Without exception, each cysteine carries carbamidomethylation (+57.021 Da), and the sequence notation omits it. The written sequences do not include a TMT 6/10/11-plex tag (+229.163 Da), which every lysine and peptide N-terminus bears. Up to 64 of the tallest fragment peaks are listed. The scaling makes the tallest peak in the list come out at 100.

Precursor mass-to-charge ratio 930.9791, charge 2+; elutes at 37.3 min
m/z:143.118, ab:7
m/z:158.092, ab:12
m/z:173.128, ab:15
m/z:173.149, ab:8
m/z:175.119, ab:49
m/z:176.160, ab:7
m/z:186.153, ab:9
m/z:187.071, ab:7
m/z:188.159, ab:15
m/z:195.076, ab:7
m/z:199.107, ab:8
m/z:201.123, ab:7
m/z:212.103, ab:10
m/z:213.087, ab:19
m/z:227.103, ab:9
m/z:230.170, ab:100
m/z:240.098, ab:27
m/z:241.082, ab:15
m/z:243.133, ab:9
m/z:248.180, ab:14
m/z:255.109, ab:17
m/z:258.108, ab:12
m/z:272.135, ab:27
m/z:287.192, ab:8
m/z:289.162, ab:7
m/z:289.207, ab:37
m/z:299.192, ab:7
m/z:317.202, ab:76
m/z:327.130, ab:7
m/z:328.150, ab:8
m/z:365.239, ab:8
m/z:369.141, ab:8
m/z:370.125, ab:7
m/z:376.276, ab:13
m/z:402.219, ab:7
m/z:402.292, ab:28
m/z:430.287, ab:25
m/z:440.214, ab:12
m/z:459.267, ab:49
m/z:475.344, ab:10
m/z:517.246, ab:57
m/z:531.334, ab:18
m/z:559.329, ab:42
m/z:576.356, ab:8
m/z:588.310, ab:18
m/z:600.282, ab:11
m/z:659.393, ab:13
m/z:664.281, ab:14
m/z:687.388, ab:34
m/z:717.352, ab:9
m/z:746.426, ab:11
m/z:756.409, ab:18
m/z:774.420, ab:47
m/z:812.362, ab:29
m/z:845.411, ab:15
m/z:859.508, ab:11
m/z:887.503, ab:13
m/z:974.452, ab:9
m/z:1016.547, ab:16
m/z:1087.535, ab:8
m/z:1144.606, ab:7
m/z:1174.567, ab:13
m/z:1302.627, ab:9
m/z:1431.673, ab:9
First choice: SIEQSIEQEEGLNR
ID confidence: 99%
Mods: only the fixed ones | Calculated mass: 1859.9428 Da | Mass error: +0.5 ppm | Matched intensity: 69% | Bond coverage: 12 of 13 | Protein match: Syntaxin-1A (Stx1a, P32851) | Location: 95-108
Peak identities: 230.170: intact tag | 317.202: b1+ | 459.267: y4+ | 175.119: y1+ | 774.420: b5+ | 559.329: b3+ | 289.207: a1+ | 687.388: b4+ | 402.292: a2+ | 240.098: EQ-H2O internal | 272.135: y2-NH3+ | 430.287: b2+ | 531.334: a3+ | 588.310: y5+ | 756.409: b5-H2O+ | 1016.547: b7+ | 845.411: y7+ | 173.128: SI-CO internal | 1174.567: y10+ | 659.393: a4+ | 887.503: b6+ | 158.092: y1-NH3+ | 258.108: EQ internal | 746.426: a5+ | 859.508: a6+ | 974.452: y8+ | 243.133: IE internal | 1431.673: y12+ | 1302.627: y11+ | 717.352: y6+ | 1087.535: y9+ | 1144.606: b8+ | 201.123: SI internal | 187.071: EG internal | 289.162: y2+

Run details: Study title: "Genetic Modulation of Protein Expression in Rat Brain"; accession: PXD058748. Sample: Rattus norvegicus. Sample conditions: material: whole brain. The digestion used trypsin. Instrument and fragmentation method: Orbitrap Fusion, HCD.